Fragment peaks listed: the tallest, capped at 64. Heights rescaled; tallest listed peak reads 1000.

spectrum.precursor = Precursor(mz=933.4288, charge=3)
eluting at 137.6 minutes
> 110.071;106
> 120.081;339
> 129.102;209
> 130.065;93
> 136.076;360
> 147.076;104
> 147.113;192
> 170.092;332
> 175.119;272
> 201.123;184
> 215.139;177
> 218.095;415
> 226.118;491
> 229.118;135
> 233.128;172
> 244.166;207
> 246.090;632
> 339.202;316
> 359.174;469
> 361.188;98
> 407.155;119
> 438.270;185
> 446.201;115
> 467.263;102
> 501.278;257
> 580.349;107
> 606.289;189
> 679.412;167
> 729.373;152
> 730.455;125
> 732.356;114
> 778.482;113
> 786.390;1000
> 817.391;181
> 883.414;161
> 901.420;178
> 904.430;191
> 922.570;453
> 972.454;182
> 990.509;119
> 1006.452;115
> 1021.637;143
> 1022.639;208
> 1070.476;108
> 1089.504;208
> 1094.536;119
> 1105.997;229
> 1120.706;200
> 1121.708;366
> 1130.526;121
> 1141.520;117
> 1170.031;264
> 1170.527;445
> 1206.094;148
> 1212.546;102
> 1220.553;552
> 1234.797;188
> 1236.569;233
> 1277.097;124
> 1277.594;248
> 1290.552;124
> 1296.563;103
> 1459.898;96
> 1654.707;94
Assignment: NMITGAAQMDGAILVC(cam)SAADGPMPQTR and a sodium ion in place of a proton (+21.982 Da), position not fixed by the fragments
Reliability: high
Alternatives: n/a
Ion assignments: 175.119 [y1] | 218.095 [a2] | 246.090 [b2] | 359.174 [b3] | 501.278 [y4] | 729.373 [y6] | 786.390 [y7] | 883.414 [y8-H2O] | 901.420 [y8] | 972.454 [y9] | 1006.452 [y19 2+] | 1070.476 [y20 2+] | 1105.997 [y21 2+] | 1130.526 [y11] | 1141.520 [y22 2+] | 1170.031 [y23 2+] | 1170.527 [y23 2+ isotope] | 1220.553 [y24 2+] | 1277.097 [y25 2+] | 1277.594 [y25 2+ isotope] | 1290.552 [y12] | 1296.563 [b13]

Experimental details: Recorded for this sample: organism: microbial mat metagenome (Epsilon- and Gammaproteobacteria); material: filamentous microbial biofilm; setting: shallow-water marine gas vent, about 3 m depth; extract: total protein, Laemmli buffer and urea, in-gel trypsin digest; method: label-free nanoLC-MS/MS, C18, Q Exactive HF, data-dependent acquisition. Proteins were cut into peptides with trypsin.